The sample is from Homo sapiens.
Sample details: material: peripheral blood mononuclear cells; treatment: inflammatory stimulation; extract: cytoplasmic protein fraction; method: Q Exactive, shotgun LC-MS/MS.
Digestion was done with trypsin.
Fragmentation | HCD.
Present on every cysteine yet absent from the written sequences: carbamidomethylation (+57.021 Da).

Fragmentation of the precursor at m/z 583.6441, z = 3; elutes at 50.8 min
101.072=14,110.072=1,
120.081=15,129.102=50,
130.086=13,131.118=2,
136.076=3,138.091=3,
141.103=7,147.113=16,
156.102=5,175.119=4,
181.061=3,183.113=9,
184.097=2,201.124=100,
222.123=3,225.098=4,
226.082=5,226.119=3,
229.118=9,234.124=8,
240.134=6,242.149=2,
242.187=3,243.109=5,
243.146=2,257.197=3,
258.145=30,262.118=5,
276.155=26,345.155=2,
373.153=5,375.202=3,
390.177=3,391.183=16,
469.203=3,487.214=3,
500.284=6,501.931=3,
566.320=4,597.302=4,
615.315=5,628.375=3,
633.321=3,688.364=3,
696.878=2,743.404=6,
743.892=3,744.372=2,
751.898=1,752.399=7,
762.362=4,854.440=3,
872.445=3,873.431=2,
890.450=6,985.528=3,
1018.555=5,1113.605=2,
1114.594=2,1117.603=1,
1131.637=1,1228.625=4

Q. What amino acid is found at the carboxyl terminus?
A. The residue is lysine (K).

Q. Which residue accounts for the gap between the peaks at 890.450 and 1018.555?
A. The match is lysine (K): gap 128.105, residue mass 128.095.

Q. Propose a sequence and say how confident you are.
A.
1) DLQNFLKKENKN(+0.98)EK, 98%

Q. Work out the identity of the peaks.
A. {"201.12": "a2", "129.10": "y1-18", "258.15": "y2-18", "276.16": "y2", "147.11": "y1", "391.18": "y3", "120.08": "immonium F", "101.07": "immonium Q", "130.09": "y1-17", "229.12": "b2", "234.12": "int(NF-28)", "752.40": "y12-17^2", "500.28": "int(KKEN)", "890.45": "y7", "243.11": "int(QN)", "615.32": "y5-18", "1018.56": "y8", "262.12": "int(NF)", "762.36": "y6", "566.32": "y9^2", "390.18": "int(QNF)", "375.20": "int(NFL)", "633.32": "y5", "242.19": "int(LK)", "487.21": "int(ENKN(+0.98))", "872.45": "y7-18", "257.20": "int(KK)", "688.36": "y11-17^2", "243.15": "int(NK)", "242.15": "int(LQ)", "696.88": "y11^2", "873.43": "y7-17", "1131.64": "y9", "751.90": "y12-18^2"}

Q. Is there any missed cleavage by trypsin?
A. Yes: after K7, K8 and K11 (3 in all).

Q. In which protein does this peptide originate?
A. Protein S100-A9 (S100A9, P06702), residues 44 to 57.